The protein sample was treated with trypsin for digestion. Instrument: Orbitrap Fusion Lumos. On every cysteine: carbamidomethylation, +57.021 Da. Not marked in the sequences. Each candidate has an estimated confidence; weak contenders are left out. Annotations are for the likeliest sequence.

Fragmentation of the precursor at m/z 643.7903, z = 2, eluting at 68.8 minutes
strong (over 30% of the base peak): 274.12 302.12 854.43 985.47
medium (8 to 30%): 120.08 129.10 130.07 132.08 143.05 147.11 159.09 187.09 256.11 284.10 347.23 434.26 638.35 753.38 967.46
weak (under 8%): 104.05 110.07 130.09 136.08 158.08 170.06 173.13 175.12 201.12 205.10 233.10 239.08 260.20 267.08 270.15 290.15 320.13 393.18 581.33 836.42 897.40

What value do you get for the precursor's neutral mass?
1285.566 Da [(m/z − 1.00728) × 2].

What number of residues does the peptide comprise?
Number of residues: 11.

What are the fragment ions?
147.11,y1+ +K
260.20,y2+ +L
347.23,y3+ +S
434.26,y4+ +S
581.33,y5+ +F
638.35,y6+ +G
753.38,y7+ +D
854.43,y8+ +T
985.47,y9+ +M
302.12,b2+ +DW
129.10,y1-H2O+
130.09,y1-NH3+
836.42,y8-H2O+
967.46,y9-H2O+
284.10,b2-H2O+
274.12,a2+
173.13,SL-CO internal
201.12,SL internal
205.10,GF internal
233.10,MT internal
320.13,DGF internal
104.05,imm(M)
120.08,imm(F)
159.09,imm(W)

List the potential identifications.
DWMTDGFSSLK
Probability correct: 99%
Alternative assignments: none in contention

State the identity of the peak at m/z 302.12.
Ion b2+ is the peak at m/z 302.12: the first 2 residues (DW), charge 1+.

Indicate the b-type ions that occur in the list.
b2.

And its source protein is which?
Apolipoprotein C-III (APOC3, A0A6J2BYY4), residues 61 to 71.